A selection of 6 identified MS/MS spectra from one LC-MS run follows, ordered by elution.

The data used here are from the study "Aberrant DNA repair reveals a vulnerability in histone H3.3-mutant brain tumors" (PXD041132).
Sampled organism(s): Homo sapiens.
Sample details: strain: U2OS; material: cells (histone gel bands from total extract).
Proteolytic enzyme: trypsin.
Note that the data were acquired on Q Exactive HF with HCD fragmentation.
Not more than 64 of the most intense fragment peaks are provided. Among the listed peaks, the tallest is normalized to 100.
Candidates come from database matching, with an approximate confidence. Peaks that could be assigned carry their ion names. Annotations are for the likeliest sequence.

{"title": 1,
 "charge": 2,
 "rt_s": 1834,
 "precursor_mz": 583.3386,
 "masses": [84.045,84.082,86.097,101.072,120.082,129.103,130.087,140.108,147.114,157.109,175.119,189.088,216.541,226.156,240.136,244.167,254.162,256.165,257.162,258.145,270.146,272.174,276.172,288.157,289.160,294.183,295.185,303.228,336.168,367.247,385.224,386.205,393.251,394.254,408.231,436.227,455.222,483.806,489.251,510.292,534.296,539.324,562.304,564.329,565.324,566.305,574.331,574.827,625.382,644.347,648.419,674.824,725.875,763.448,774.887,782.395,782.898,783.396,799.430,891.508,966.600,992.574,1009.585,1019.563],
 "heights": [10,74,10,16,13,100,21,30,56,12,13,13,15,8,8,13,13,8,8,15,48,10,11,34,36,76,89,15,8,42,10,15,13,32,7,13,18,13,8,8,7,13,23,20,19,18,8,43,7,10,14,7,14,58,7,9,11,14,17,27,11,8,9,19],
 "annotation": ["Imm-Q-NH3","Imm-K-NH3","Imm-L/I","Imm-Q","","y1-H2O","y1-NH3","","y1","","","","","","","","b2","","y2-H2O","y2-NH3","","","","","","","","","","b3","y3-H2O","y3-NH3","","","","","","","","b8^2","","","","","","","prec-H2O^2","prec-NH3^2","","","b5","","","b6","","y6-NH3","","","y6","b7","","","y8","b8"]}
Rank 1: RPLPK[+56.0262]DQQK
Conf.: very likely, 90%
Could also be: n/a
Calculated mass: 1164.6615 Da | Precursor error: +1.0 ppm | From protein: Cyclin-dependent kinases regulatory subunit 2 (CKS2, P33552) | Observed mass: 1164.663 Da | Order not shown by the fragments: P4-K5

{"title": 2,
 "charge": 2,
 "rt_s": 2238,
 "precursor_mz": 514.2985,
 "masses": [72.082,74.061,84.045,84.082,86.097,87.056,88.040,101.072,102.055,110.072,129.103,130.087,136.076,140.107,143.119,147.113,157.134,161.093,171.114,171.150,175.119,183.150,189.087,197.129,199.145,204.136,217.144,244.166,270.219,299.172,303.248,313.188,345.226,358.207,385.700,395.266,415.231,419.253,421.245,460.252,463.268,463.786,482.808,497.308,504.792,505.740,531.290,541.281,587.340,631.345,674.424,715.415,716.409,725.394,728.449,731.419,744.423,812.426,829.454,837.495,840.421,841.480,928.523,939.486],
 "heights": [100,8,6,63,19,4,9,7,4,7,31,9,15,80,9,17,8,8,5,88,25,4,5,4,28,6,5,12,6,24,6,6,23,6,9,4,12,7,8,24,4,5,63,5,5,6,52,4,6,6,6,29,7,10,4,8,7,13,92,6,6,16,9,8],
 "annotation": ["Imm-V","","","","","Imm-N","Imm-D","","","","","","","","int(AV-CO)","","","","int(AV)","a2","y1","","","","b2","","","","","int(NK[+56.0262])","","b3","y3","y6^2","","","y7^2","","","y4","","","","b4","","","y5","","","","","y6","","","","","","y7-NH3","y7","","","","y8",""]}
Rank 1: VVNK[+56.0262]ADAVR
Conf.: very likely, 90%
Could also be: n/a
Calculated mass: 1026.5822 Da | Precursor error: +0.2 ppm | From protein: Inter-alpha-trypsin inhibitor heavy chain H4 (ITIH4, Q3T052) | Observed mass: 1026.582 Da | Order not shown by the fragments: A7-V8

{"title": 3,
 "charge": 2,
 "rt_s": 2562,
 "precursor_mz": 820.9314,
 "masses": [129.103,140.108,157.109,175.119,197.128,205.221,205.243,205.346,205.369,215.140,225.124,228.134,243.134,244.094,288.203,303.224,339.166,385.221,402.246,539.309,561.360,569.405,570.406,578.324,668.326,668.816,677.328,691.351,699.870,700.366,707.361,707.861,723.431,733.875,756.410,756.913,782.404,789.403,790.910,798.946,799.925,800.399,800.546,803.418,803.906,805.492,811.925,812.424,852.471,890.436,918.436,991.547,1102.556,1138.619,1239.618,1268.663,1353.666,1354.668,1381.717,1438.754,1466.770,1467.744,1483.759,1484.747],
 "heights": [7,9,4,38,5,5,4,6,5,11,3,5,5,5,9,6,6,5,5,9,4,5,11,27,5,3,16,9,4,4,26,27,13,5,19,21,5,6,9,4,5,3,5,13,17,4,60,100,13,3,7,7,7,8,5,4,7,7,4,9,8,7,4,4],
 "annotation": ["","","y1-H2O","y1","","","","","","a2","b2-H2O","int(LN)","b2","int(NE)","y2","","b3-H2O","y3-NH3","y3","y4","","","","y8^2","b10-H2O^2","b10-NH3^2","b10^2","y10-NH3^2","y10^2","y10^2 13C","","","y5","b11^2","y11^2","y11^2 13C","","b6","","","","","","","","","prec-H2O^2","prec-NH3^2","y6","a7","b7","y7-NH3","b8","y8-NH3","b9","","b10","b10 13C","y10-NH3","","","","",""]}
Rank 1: ELNEFREK[+56.0262]HNIR
Conf.: very likely, 90%
Could also be: n/a
Calculated mass: 1639.8431 Da | Precursor error: +3.2 ppm | From protein: Prefoldin subunit 2 (PFDN2, Q9UHV9) | Observed mass: 1639.848 Da | Order not shown by the fragments: N3-E4, F5-R6

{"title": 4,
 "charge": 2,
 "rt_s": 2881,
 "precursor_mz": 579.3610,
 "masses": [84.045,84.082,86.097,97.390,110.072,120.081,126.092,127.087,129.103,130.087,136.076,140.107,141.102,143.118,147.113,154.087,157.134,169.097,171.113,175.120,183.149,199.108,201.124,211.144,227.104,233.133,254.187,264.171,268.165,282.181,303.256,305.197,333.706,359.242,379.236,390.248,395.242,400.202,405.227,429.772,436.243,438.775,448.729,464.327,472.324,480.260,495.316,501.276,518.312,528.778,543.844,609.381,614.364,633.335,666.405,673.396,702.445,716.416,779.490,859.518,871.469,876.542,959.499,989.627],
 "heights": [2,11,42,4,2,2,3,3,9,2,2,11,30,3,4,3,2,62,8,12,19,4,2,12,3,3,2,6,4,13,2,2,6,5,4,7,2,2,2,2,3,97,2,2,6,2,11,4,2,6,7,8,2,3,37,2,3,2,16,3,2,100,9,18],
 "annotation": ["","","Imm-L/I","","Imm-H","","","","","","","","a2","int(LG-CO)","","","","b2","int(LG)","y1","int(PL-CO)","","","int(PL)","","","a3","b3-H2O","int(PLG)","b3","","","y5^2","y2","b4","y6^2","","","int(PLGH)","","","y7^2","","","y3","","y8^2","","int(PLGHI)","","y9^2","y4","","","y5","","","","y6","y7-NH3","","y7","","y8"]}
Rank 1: APLPLGHIK[+56.0262]R
Conf.: very likely, 90%
Could also be: n/a
Calculated mass: 1156.7081 Da | Precursor error: -0.5 ppm | From protein: Leukotriene A-4 hydrolase (LTA4H, P09960) | Observed mass: 1156.707 Da | Order not shown by the fragments: none

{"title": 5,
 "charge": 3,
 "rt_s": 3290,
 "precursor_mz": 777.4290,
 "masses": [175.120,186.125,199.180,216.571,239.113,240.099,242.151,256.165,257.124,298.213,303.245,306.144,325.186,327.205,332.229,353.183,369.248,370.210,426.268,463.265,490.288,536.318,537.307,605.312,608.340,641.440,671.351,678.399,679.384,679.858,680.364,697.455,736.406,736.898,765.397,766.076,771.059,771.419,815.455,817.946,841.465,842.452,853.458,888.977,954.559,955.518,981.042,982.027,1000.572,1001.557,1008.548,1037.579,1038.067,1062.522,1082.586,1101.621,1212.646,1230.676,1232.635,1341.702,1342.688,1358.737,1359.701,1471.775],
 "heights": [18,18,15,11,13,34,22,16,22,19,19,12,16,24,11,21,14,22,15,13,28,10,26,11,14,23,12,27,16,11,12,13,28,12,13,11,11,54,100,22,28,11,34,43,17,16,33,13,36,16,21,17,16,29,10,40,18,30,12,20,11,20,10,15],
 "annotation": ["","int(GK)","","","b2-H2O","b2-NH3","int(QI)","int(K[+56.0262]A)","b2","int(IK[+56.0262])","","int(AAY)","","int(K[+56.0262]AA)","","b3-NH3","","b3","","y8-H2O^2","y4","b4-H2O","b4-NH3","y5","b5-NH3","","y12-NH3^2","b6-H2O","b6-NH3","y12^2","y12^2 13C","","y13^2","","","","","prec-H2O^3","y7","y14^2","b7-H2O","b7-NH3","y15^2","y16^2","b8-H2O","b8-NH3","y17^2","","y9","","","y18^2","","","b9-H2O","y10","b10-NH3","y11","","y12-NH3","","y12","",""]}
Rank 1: QQIK[+56.0262]AAYLQETGKPLDETLK
Conf.: very likely, 90%
Could also be: n/a
Calculated mass: 2329.2529 Da | Precursor error: +5.2 ppm | From protein: Annexin A1 (ANXA1, P04083) | Observed mass: 2329.265 Da | Order not shown by the fragments: G12-K13, P14-L15, E17-K20

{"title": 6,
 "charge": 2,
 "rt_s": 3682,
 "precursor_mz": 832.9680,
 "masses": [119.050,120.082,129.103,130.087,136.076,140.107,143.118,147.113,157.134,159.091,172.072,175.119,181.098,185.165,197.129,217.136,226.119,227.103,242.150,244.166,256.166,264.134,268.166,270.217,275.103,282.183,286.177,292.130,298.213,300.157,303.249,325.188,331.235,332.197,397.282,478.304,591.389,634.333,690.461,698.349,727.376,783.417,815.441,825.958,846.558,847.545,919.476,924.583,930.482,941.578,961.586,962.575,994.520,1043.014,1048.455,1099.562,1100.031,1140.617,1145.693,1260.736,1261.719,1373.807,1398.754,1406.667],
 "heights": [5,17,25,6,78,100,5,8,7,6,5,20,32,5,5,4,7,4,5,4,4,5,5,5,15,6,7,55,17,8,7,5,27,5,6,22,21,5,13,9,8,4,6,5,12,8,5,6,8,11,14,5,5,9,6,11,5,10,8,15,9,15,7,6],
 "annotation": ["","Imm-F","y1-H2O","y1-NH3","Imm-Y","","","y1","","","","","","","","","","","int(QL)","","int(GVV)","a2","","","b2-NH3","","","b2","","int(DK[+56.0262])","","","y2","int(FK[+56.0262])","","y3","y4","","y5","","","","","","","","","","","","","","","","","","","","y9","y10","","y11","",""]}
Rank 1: YQLDK[+56.0262]DGVVLFK[+56.0262]K
Conf.: very likely, 90%
Could also be: n/a
Calculated mass: 1663.9185 Da | Precursor error: +1.8 ppm | From protein: Protein disulfide-isomerase (P4HB, P07237) | Observed mass: 1663.921 Da | Order not shown by the fragments: Y1-Q2, K5-V8